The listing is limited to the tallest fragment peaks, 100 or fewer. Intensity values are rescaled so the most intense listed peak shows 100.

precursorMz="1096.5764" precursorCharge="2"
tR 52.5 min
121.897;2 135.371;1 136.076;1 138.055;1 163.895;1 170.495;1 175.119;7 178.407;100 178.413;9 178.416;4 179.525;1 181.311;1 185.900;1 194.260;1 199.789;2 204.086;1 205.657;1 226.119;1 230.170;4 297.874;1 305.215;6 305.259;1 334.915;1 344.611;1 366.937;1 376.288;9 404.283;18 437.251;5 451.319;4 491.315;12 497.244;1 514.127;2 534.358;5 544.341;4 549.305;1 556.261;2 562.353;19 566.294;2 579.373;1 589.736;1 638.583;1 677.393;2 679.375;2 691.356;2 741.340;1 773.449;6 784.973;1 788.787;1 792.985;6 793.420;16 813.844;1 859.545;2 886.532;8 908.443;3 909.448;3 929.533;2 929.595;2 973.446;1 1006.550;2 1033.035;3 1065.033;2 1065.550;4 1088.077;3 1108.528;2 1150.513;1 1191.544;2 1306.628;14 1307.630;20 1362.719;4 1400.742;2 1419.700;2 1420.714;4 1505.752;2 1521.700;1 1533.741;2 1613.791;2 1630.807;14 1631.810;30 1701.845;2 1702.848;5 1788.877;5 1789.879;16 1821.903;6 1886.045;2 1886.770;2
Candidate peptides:
1) [+304.2071]-VSAPNLPTAEDNLEYVR | 99%
Modified residues: a TMTpro tag on the N-terminus
Molecular formula: C90[13C]7H155N23[15N]2O32
Calculated mass: 2191.1446 Da
Precursor mass error: -2.9 ppm
Share of listed intensity explained: 41%
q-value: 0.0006
Protein match: Crk-like protein (CRKL, P46109)
Precursor neutral mass: 2191.138 Da
Termini: one end was not made by the enzyme
Order not fixed by the main ion series: P4-N5, P7-T8, A9-E10, Y15-V16
Explained peaks: 175.12 y1, 437.25 y3, 566.29 y4, 679.38 y5, 793.42 y6, 908.44 y7, 1108.53 y9, 1306.63 y11, 1419.70 y12, 1630.81 y14, 1701.85 y15, 1788.88 y16, 404.28 b1, 491.32 b2, 562.35 b3, 773.45 b5, 886.53 b6, 1613.79 y14-NH3, 544.34 b3-H2O, 376.29 a1, 534.36 a3, 136.08 imm. Y, 305.22 whole tag, 909.45 y7 iso1, 1307.63 y11 iso1

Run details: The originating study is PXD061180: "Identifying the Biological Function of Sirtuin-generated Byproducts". The sample was prepared from Homo sapiens. Digestion was done with trypsin. For these measurements the instrument was Orbitrap Fusion Lumos and fragmentation was done by HCD.